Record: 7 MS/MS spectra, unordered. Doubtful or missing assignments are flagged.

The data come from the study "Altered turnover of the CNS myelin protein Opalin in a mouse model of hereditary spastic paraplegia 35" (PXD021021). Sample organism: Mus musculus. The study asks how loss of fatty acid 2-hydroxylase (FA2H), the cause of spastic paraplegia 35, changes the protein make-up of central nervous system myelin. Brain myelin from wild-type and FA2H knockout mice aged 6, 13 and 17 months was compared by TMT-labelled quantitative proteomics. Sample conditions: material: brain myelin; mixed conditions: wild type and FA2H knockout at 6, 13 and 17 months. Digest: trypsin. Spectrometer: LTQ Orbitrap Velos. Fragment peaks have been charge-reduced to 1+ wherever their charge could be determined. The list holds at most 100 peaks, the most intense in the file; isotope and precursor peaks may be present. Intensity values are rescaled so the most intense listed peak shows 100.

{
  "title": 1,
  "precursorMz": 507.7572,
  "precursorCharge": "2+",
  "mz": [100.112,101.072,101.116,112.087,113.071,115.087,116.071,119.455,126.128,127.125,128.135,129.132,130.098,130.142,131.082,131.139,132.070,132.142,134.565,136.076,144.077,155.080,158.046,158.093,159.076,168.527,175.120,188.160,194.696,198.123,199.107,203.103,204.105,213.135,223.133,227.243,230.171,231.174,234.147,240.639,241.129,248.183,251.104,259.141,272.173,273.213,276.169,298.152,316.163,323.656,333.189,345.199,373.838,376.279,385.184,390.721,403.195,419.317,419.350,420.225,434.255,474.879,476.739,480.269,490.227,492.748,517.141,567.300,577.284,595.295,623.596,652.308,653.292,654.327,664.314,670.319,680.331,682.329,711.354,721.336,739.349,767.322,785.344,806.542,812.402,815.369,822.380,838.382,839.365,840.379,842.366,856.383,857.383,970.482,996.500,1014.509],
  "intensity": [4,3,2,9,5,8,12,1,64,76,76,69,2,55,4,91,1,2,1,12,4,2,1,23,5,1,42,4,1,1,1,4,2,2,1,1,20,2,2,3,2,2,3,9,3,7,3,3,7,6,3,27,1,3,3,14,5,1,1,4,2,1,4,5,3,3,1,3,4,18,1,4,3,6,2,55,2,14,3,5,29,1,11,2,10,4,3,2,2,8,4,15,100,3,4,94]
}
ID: (tmt)-DYSSGTR
Confidence: likely
Other possibilities: nothing close
Assigned peaks:
ion	m/z
y1 +R	175.120
y2 +T	276.169
y3 +G	333.189
y4 +S	420.225
y6 +YS	670.319
b1 +(tmt)-D	345.199
b3 +YS	595.295
b4 +S	682.329
b5 +G	739.349
y1-17	158.093
y2-17	259.141
y3-17	316.163
y4-17	403.195
y5-17	490.227
y6-18	652.308
y6-17	653.292
b3-18	577.284
b4-18	664.314
b5-18	721.336
b6-18	822.380
a2	480.269
a3	567.300
a5	711.354
prec	1014.509
internal GT-28	131.082
internal GT	159.076
internal YS	251.104
imm. R-17	112.087
imm. Y	136.076
tag ion	230.171
reporter	126.128
reporter	127.125
reporter	128.135
reporter	129.132
reporter	130.142
reporter	131.139
reporter+i	132.142
tag ion+i	231.174

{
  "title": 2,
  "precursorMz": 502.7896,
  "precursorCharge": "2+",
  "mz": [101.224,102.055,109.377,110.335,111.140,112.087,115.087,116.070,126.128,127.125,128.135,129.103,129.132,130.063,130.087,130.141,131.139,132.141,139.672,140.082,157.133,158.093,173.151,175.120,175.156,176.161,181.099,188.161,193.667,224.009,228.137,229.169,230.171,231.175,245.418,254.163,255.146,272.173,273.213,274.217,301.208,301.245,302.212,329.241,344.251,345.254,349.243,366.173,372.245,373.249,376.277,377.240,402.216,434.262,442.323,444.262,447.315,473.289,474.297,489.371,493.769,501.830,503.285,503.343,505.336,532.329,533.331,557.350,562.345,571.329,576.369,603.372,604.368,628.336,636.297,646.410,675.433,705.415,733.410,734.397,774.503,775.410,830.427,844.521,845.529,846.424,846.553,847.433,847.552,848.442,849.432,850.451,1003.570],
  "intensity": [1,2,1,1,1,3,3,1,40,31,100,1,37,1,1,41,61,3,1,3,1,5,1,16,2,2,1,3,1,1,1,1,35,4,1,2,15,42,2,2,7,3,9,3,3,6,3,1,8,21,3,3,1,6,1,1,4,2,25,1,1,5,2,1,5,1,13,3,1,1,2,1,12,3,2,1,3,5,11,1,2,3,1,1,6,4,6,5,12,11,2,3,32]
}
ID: (tmt)-FGVAEPR
Confidence: likely
Other possibilities: nothing close
Assigned peaks:
ion	m/z
y1 +R	175.120
y2 +P	272.173
b1 +(tmt)-F	377.240
b2 +G	434.262
b3 +V	533.331
b4 +A	604.368
b5 +E	733.410
y1-17	158.093
y2-18	254.163
y2-17	255.146
a1	349.243
a3	505.336
a4	576.369
a5	705.415
internal GVA	228.137
imm. E	102.055
imm. R-17	112.087
tag ion	230.171
reporter	126.128
reporter	127.125
reporter	128.135
reporter	129.132
reporter	130.141
reporter	131.139
reporter+i	132.141
tag ion+i	231.175

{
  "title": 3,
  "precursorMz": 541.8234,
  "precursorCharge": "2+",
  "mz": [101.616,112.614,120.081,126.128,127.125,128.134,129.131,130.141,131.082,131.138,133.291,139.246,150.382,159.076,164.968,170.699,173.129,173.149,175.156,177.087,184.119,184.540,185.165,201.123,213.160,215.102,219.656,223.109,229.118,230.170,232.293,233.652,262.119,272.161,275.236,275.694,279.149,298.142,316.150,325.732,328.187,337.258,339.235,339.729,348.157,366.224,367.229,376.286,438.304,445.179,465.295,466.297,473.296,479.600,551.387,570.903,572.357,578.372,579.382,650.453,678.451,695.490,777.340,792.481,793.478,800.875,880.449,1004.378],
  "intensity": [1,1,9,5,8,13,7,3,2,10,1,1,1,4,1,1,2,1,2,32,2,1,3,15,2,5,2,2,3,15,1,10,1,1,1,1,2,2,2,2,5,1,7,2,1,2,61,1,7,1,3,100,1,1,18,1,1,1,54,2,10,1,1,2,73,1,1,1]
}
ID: (tmt)-HVIVDLSA
Confidence: likely
Other possibilities: nothing close
Assigned peaks:
ion	m/z
y2 +SA	177.087
b1 +(tmt)-H	367.229
b2 +V	466.297
b3 +I	579.382
b4 +V	678.451
b4(2+)	339.729
b5 +D	793.478
y2-18	159.076
y3-18	272.161
a1	339.235
a2	438.304
a3	551.387
a4	650.453
internal LS-28	173.129
internal VI-28	185.165
internal LS	201.123
internal VI	213.160
internal VD	215.102
internal DL	229.118
internal DLS-18	298.142
internal DLS	316.150
internal IVD	328.187
tag ion	230.170
reporter	126.128
reporter	127.125
reporter	128.134
reporter	129.131
reporter	130.141
reporter	131.138

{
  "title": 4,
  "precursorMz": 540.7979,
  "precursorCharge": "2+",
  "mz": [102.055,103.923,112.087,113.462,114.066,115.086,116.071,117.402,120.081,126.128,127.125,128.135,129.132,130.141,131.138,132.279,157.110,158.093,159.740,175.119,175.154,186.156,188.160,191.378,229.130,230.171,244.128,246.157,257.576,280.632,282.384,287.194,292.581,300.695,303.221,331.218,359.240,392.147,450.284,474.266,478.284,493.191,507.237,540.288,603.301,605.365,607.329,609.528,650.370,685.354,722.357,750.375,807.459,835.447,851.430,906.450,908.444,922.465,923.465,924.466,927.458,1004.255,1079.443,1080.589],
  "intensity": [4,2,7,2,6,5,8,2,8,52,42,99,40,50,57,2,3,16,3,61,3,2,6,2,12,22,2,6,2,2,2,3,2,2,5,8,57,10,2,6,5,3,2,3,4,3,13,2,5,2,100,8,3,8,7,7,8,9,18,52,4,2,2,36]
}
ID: (tmt)-TFEDIAR
Confidence: likely
Other possibilities: nothing close
Assigned peaks:
ion	m/z
y1 +R	175.119
y2 +A	246.157
y3 +I	359.240
y4 +D	474.266
y6 +FE	750.375
b1 +(tmt)-T	331.218
b2 +F	478.284
b3 +E	607.329
b4 +D	722.357
b5 +I	835.447
y1-18	157.110
y1-17	158.093
y2-17	229.130
a1	303.221
prec	1080.589
internal FED	392.147
imm. E	102.055
imm. R-17	112.087
imm. F	120.081
tag ion	230.171
reporter	126.128
reporter	127.125
reporter	128.135
reporter	129.132
reporter	130.141
reporter	131.138

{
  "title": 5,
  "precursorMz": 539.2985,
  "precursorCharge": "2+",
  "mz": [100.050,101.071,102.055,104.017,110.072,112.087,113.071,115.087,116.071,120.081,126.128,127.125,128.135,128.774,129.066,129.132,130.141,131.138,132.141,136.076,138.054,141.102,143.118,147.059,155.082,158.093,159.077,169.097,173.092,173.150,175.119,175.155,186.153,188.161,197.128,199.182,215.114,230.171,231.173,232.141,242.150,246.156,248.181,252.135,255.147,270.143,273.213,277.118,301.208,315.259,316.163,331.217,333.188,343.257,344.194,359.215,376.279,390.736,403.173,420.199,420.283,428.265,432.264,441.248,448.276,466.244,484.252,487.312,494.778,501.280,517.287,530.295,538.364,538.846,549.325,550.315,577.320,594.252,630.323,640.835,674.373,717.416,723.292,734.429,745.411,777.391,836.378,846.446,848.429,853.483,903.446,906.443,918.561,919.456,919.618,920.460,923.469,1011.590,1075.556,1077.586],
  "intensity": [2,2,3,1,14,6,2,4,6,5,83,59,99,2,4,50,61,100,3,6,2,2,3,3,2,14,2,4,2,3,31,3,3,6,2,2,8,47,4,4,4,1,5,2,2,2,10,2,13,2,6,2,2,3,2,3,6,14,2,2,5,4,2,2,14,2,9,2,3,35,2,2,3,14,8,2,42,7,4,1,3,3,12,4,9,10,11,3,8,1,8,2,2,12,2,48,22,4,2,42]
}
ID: (tmt)-AFEPATGR
Confidence: probable
Other possibilities: nothing close
Calculated monoisotopic mass: 1076.5817 Da
Matched intensity: 72%
Assigned peaks:
ion	m/z
y1 +R	175.119
y2 +G	232.141
y3 +T	333.188
y5 +PA	501.280
y6 +E	630.323
y7 +F	777.391
b1 +(tmt)-A	301.208
b2 +F	448.276
b3 +E	577.320
b4 +P	674.373
b5 +A	745.411
y1-17	158.093
y2-17	215.114
y3-17	316.163
y5-17	484.252
a1	273.213
a2	420.283
a3	549.325
a5	717.416
prec-18(2+)	530.295
prec	1077.586
internal PAT-18	252.135
internal PAT	270.143
imm. E	102.055
imm. R-17	112.087
imm. F	120.081
tag ion	230.171
reporter	126.128
reporter	127.125
reporter	128.135
reporter	129.132
reporter	130.141
reporter	131.138
reporter+i	132.141
tag ion+i	231.173

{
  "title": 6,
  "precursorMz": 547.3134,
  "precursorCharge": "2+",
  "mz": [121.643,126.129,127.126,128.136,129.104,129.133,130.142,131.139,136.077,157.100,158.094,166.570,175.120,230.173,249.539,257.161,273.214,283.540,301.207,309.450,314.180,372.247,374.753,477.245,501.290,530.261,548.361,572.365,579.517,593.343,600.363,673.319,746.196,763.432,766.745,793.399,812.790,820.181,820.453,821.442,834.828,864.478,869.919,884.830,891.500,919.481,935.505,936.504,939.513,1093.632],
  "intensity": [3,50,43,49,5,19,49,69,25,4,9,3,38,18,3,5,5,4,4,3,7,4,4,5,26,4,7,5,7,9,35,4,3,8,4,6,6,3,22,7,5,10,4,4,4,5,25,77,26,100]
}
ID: (tmt)-AAEVYGVR
Confidence: probable
Other possibilities: nothing close
Calculated monoisotopic mass: 1092.6130 Da
Matched intensity: 72%
Assigned peaks:
ion	m/z
y1 +R	175.120
y5	593.343
b1 +(tmt)-A	301.207
b2 +A	372.247
b3 +E	501.290
b4 +V	600.363
b5 +Y	763.432
b6 +G	820.453
y1-17	158.094
y2-17	257.161
y3-17	314.180
y4-17	477.245
a1	273.214
a4	572.365
prec	1093.632
imm. Y	136.077
tag ion	230.173
reporter	126.129
reporter	127.126
reporter	128.136
reporter	129.133
reporter	130.142
reporter	131.139

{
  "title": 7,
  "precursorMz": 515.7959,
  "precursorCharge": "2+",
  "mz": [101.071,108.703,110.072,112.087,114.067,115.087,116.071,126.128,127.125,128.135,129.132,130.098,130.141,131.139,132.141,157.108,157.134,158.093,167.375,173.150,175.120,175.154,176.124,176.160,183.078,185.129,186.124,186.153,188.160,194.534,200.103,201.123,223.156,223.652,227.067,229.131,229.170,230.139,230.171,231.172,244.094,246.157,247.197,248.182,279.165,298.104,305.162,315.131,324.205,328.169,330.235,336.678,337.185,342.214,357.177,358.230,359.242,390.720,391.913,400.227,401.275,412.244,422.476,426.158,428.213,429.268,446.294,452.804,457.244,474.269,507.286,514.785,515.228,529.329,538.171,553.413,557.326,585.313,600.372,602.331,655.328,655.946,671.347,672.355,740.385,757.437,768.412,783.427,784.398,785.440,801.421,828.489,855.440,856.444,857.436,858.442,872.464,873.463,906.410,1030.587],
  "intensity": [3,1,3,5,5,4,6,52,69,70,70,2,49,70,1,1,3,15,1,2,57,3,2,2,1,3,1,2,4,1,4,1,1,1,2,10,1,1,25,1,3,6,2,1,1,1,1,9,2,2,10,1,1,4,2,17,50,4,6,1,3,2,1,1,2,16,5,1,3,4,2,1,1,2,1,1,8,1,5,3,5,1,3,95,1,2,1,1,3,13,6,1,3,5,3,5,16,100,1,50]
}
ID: (tmt)-QAQDLAR
Confidence: probable
Other possibilities: nothing close
Calculated monoisotopic mass: 1029.5770 Da
Matched intensity: 78%
Assigned peaks:
ion	m/z
y1 +R	175.120
y2 +A	246.157
y3 +L	359.242
y4 +D	474.269
y5 +Q	602.331
y6(2+) +A	337.185
b1 +(tmt)-Q	358.230
b2 +A	429.268
b3 +Q	557.326
b4 +D	672.355
b5 +L	785.440
y1-18	157.108
y1-17	158.093
y2-17	229.131
y3-17	342.214
y4-17	457.244
b2-17	412.244
b4-17	655.328
b5-17	768.412
a1	330.235
a2	401.275
a3	529.329
prec-17(2+)	507.286
prec	1030.587
internal LA-28	157.134
internal LA	185.129
internal AQ	200.103
internal QD	244.094
internal AQD	315.131
internal QDL	357.177
internal AQDL	428.213
imm. Q	101.071
imm. R-17	112.087
tag ion	230.171
reporter	126.128
reporter	127.125
reporter	128.135
reporter	129.132
reporter	130.141
reporter	131.139
reporter+i	132.141
y1+i	176.124
tag ion+i	231.172